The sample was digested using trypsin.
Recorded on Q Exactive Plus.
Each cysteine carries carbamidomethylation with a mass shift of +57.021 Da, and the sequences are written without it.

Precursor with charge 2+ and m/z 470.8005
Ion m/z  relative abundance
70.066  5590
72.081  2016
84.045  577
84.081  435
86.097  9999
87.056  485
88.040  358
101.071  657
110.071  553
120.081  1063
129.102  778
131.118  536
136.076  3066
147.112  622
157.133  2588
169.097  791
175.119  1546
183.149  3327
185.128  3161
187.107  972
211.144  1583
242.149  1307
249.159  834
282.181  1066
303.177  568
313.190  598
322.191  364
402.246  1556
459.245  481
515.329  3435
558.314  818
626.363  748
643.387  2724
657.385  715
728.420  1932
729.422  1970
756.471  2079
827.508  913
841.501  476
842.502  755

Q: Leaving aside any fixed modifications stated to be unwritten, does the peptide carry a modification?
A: No modifications to list.

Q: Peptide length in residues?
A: It has 8 residues.

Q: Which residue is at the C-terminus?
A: It is arginine (R).

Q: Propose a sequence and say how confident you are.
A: LALQIVQR (confidence 99%)

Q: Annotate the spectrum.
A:
- 86.097: imm L/I
- 515.329: y4
- 185.128: b2
- 643.387: y5
- 157.133: a2
- 756.471: y6
- 72.081: imm V
- 402.246: y3
- 175.119: y1
- 242.149: internal-LQ
- 827.508: y7
- 626.363: y5-NH3
- 101.071: imm Q
- 84.045: imm Q-NH3
- 303.177: y2

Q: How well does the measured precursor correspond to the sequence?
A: The computed m/z is 470.8006; the error is therefore -0.1 ppm.

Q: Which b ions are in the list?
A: b2.

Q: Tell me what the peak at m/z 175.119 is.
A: The m/z 175.119 peak is y1, meaning the last residue (R), charge 1+.